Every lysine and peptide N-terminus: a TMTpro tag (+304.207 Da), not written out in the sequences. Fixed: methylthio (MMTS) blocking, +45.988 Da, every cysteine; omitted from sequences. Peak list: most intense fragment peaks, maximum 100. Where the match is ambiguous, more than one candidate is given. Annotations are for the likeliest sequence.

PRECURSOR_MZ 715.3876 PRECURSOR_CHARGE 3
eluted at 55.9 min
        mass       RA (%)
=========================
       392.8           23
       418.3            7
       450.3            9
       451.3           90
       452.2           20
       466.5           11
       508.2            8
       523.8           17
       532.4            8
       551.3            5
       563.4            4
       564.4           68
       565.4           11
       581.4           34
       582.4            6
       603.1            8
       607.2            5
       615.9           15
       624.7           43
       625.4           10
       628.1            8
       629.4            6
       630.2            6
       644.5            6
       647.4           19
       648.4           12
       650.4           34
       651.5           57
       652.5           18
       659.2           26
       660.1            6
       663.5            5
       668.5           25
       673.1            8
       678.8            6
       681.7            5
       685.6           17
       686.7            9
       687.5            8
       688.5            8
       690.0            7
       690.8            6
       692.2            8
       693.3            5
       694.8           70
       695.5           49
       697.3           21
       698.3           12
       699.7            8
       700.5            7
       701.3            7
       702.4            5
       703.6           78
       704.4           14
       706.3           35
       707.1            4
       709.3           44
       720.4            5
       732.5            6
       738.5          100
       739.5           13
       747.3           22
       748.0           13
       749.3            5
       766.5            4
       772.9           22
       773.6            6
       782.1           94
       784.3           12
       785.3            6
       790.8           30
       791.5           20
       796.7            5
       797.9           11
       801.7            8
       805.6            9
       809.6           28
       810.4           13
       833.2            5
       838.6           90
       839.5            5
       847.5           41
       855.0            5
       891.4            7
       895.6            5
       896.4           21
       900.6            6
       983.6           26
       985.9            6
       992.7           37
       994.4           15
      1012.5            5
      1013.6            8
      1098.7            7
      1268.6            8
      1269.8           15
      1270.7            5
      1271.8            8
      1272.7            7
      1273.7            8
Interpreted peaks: 392.8 is b5 2+; 451.3 is y1; 452.2 is y1 isotope; 466.5 is b6 2+; 523.8 is b7 2+ or y12 3+; 564.4 is y2; 565.4 is y2 isotope; 581.4 is b8 2+; 607.2 is y9 2+; 615.9 is b9-H2O 2+; 624.7 is b9 2+; 629.4 is b4-H2O; 647.4 is b4; 651.5 is y3; 652.5 is y3 isotope; 668.5 is b10 2+; 694.8 is b11-H2O 2+; 720.4 is y4-H2O; 738.5 is y4; 739.5 is y4 isotope; 747.3 is b12 2+; 749.3 is y11 2+; 766.5 is b5-H2O; 782.1 is b13-H2O 2+; 790.8 is b13 2+; 809.6 is y5; 810.4 is y5 isotope; 838.6 is b14-H2O 2+; 847.5 is b14 2+; 896.4 is y6; 983.6 is y7; 1098.7 is y8
Match: AISAHFDDSSASSLK [99%]
Modified residues: only the fixed ones
Molecular formula: C81[13C]14H152N20[15N]4O31
Mass error: +0.2 ppm
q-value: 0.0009
Source protein: Core histone macro-H2A.2 (MACROH2A2, Q9P0M6)
Protein positions: 333-347
Species: Homo sapiens
Observed mass: 2143.141 Da

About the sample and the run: Sample from Homo sapiens. Experimental condition: strain: neuroblastoma cell line expressing inducible ALK-BirA*; material: cells; extract: streptavidin pull-down of biotinylated proteins. Digestion protease: trypsin. Data were collected with CID fragmentation on Orbitrap Fusion Lumos. MS2 resolution: low (0.5 m/z tolerance).